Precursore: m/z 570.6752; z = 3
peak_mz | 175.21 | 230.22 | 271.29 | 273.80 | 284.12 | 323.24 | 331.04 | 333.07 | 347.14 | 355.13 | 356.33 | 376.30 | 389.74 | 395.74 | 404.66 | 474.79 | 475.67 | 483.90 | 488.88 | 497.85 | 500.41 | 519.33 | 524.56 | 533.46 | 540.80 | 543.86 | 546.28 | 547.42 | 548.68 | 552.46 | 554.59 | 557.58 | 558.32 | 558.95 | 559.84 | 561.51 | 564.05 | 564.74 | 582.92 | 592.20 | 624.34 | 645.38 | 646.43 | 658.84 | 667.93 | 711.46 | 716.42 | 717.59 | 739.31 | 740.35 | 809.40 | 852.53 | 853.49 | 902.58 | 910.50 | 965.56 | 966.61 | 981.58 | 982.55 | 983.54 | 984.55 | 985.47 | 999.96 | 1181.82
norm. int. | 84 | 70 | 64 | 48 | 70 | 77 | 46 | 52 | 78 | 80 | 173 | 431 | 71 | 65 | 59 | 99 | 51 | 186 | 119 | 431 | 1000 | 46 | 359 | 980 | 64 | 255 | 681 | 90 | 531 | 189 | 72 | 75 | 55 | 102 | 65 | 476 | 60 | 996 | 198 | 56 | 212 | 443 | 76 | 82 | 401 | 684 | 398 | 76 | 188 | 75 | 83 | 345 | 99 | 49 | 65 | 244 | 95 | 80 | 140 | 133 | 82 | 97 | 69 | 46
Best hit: (+229.16)-GLSHSPWAVK(+42.01)K(+229.16) (confident, 99%)
Theoretical neutral mass: 1709.0030 Da
Precursor mass error: +0.4 ppm
Backbone bonds with an ion: 7 of 10
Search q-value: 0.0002
Source protein: Lymphokine-activated killer T-cell-originated protein kinase (PBK, Q96KB5)
Location: 55-65
Taxon: Homo sapiens
Measured neutral mass: 1709.004 Da
Ion assignments: 376.30 is y1, 546.28 is y2, 273.80 is y2^2, 645.38 is y3, 323.24 is y3^2, 716.42 is y4, 902.58 is y5, 500.41 is y6^2, 543.86 is y7^2, 624.34 is b4, 711.46 is b5, 356.33 is b5^2, 404.66 is b6^2, 497.85 is b7^2, 533.46 is b8^2, 582.92 is b9^2, 667.93 is b10^2, 982.55 is y6-NH3, 347.14 is b5-H2O^2, 395.74 is b6-H2O^2, 488.88 is b7-H2O^2, 658.84 is b10-H2O^2, 564.74 is precursor-H2O^3, 547.42 is y2+i, 646.43 is y3+i, 717.59 is y4+i

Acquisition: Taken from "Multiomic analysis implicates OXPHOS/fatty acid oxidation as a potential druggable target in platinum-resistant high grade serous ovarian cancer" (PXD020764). Organism: Homo sapiens. Recorded for this sample: material: cells; health: high grade serous ovarian cancer; extract: acetyl-lysine peptide enrichment (acetylome); multiplexed conditions: cell line pairs (platinum-sensitive and resistant), carboplatin 8 h, 24 h or vehicle, plus bridge channel. Proteolytic enzyme: trypsin. Instrument: Orbitrap Fusion, CID. Low-resolution MS/MS; allow 0.5 m/z on fragment masses.